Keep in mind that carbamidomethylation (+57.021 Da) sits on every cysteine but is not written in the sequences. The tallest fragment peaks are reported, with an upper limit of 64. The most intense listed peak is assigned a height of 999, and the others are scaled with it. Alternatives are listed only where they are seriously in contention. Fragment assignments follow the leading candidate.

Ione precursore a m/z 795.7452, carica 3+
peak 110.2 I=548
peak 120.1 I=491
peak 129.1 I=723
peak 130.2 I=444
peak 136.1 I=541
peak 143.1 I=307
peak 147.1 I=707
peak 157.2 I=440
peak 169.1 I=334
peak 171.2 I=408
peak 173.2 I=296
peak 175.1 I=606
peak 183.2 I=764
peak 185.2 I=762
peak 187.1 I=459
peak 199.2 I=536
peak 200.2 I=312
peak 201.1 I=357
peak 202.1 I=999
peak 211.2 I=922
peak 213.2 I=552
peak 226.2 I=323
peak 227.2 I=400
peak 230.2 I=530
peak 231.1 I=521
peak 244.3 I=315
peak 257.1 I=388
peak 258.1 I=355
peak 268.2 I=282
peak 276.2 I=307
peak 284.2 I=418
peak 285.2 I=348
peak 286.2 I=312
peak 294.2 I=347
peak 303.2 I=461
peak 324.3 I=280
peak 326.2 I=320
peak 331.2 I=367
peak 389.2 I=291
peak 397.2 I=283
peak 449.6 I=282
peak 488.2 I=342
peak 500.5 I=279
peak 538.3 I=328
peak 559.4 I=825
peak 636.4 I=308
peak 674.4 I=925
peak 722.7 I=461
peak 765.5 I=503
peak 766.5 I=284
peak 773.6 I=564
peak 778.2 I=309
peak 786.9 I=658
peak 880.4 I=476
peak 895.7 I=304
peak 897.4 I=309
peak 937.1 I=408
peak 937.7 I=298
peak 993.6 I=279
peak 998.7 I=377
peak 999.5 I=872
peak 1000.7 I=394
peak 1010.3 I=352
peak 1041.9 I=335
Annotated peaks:
* 147.1 = y1+
* 276.2 = y2+
* 389.2 = y3+
* 488.2 = y4+
* 559.4 = y5+
* 674.4 = y6+
* 999.5 = y9+
* 500.5 = y9++
* 880.4 = y16++
* 937.1 = y17++
* 993.6 = y18++
* 202.1 = b2+
* 303.2 = b3+
* 449.6 = b9++
* 129.1 = y1-H2O+
* 773.6 = y14++ or y7+
* 1000.7 = y9+ isotope
Candidate sequences:
* SNTPILVDGKDVM[Oxidation]PEVN[Deamidated]AVLEK (low, 50%)
* SNTPIIVDGKDVM[Oxidation]PEVN[Deamidated]AVLEK (low, 50%)

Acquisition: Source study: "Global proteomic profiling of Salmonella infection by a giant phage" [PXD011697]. The sample: organism: Salmonella enterica serovar Typhimurium; material: cells; medium: M9CA medium with glucose. Enzyme: trypsin. Instrument: Orbitrap Fusion Lumos. Expect fragment mass errors of up to 0.5 m/z.